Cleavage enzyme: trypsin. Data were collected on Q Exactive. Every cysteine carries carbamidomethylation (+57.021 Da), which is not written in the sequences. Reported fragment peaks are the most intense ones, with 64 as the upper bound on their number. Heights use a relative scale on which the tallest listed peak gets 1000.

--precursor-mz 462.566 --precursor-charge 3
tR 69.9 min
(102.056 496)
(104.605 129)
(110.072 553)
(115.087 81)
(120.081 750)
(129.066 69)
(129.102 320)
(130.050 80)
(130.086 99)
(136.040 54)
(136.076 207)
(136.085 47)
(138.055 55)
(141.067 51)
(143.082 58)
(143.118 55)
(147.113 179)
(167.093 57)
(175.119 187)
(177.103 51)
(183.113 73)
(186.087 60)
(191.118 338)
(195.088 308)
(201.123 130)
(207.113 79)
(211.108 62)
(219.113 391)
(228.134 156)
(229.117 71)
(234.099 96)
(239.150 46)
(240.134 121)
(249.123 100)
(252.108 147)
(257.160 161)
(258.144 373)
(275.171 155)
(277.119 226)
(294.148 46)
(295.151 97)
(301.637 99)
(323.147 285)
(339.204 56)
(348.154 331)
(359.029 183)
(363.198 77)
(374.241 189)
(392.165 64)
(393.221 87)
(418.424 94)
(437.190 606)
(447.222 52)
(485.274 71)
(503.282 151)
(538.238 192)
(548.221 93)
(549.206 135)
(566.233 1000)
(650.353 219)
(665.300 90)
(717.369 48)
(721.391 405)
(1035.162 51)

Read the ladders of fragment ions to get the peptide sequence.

The neutral mass of the precursor (m/z 462.566, 3+) is 1384.676 Da.

y series, read from the C-terminus, beginning at water plus a proton (19.018):
y1 147.113: +128.095 = K
y2 275.171: +128.058 = Q
y3 374.241: +99.070 = V
y4 503.282: +129.041 = E
y5 650.353: +147.071 = F
y6 721.391: +71.038 = A
Delta mass, final y ion to intact peptide (MH+): 664.29 = unidentified residues

Take a proton (1.007) as the start and read the b series from the N-terminus:
b2 195.088: +194.081 = perhaps G + H (order unknown)
b3 252.108: +57.020 = G
b4 323.147: +71.039 = A
b5 437.190: +114.043 = N
b6 566.233: +129.043 = E
b7 665.300: +99.067 = V

So far the sequence reads <194.081>GANEVAFEVQK, with masses in place of the unread parts.

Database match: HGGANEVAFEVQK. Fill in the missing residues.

- HG: calculated 194.080, observed 194.081
Whole peptide: calculated 1384.674 Da, measured 1384.676.

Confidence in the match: 0.99
Labelled peaks:
147.113,y_1
275.171,y_2
374.241,y_3
503.282,y_4
650.353,y_5
721.391,y_6
195.088,b_2
252.108,b_3
323.147,b_4
437.190,b_5
566.233,b_6
665.300,b_7
129.102,y_1-H2O
130.086,y_1-NH3
257.160,y_2-H2O
258.144,y_2-NH3
485.274,y_4-H2O
234.099,b_3-H2O
548.221,b_6-H2O
549.206,b_6-NH3
167.093,a_2
295.151,a_4
538.238,a_6
129.066,internal GA
186.087,internal AN
191.118,internal AF-CO
201.123,internal EV-CO
211.108,internal EV-H2O
219.113,internal AF
228.134,internal VQ
229.117,internal EV
249.123,internal FE-CO
277.119,internal FE
348.154,internal AFE
447.222,internal EVAF
102.056,imm(E)
110.072,imm(H)
120.081,imm(F)